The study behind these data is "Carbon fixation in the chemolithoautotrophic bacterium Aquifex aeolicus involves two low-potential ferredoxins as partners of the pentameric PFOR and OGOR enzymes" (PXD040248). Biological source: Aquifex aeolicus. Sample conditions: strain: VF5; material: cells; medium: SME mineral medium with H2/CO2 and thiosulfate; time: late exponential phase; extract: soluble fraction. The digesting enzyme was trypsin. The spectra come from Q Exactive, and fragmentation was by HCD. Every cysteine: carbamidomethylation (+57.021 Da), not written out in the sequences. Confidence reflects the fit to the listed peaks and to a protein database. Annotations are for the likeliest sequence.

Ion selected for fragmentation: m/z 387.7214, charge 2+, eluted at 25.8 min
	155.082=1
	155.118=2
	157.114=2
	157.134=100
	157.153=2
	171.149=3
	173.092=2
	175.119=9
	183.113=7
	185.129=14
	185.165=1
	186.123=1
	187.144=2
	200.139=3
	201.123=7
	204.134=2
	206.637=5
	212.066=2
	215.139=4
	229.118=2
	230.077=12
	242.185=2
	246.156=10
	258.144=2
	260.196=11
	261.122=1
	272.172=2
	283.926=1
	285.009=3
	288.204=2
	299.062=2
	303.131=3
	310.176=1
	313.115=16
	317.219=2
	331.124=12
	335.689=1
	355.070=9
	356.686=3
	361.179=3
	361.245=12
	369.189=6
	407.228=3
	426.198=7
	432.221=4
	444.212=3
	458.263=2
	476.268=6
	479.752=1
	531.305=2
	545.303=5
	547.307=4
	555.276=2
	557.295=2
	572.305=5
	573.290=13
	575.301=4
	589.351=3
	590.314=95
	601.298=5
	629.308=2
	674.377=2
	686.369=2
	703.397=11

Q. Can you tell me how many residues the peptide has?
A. The peptide is 7 residues long.

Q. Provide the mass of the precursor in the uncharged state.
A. Take the m/z, subtract 1.00728, multiply what remains by 2, and you get 773.428 Da.

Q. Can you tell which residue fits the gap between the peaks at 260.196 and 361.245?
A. Here the gap is 101.049, a match for threonine (T) with its residue mass of 101.048.

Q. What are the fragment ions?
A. y2 260.196, y3 361.245, y4 476.268, y5 590.314, y6 703.397, b2 185.129, y2-H2O 242.185, y4-H2O 458.263, y5-H2O 572.305, y5-NH3 573.290, y6-NH3 686.369, a2 157.134, int TL-CO 187.144, int TL 215.139, int ND 230.077, int NDT-H2O 313.115, int NDT 331.124, int INDT 444.212

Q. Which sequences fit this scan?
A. AINDTLK [0.99]

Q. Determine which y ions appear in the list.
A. y2, y3, y4, y5 and y6.

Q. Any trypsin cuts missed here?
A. Missed cleavages: none.